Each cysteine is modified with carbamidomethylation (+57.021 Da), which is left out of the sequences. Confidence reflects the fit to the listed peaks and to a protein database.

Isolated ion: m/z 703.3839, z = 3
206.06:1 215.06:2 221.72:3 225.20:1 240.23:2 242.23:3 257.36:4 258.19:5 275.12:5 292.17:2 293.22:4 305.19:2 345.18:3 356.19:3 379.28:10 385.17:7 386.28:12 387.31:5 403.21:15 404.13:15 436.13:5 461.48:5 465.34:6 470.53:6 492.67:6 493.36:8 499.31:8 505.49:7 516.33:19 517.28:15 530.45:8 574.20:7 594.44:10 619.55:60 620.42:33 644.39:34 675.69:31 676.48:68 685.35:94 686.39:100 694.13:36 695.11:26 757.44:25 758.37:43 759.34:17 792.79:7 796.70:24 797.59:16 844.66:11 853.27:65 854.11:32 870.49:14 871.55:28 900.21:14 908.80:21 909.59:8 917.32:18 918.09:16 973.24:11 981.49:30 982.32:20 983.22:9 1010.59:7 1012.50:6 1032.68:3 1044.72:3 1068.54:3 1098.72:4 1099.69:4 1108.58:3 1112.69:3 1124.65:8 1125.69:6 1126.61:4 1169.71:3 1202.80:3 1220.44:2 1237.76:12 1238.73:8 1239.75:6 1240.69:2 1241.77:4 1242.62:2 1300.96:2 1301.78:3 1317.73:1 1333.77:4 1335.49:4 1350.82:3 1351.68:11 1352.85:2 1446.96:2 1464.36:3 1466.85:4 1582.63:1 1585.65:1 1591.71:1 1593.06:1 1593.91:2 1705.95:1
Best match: YQSTLQFAAN[Deamidated]LLLQIQQK
Confidence: highly likely
Mods: deamidation on N10
Monoisotopic mass: 2107.1314 Da
Error: -0.7 ppm
Share of listed intensity explained: 46%
Cleavages seen: 13 of 17
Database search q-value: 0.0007
Fragment assignments: y3 at 403.21 | y4 at 516.33 | y5 at 644.39 | y6 at 757.44 | y7 at 870.49 | y9 at 1098.72 | y10 at 1169.71 | y12²⁺ at 694.13 | y13²⁺ at 758.37 | y17²⁺ at 973.24 | b2 at 292.17 | b9 at 1010.59 | b11²⁺ at 619.55 | b12 at 1351.68 | b12²⁺ at 676.48 | b14²⁺ at 796.70 | b15 at 1705.95 | b15²⁺ at 853.27 | b16²⁺ at 917.32 | b17²⁺ at 981.49 | y2-NH3 at 258.19 | y3-H2O at 385.17 | y3-NH3 at 386.28 | y4-NH3 at 499.31 | y16-H2O²⁺ at 900.21 | b12-H2O at 1333.77 | b15-H2O²⁺ at 844.66 | b3 or y6²⁺ at 379.28 | b16-H2O²⁺ or y16²⁺ at 908.80 | y9+i at 1099.69 | b12+i at 1352.85

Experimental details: The sample material stems from Arabidopsis thaliana. The protein sample was treated with trypsin for digestion. Instrument for these spectra: LTQ Orbitrap Velos. Fragments were measured at unit resolution, so match them within 0.5 m/z.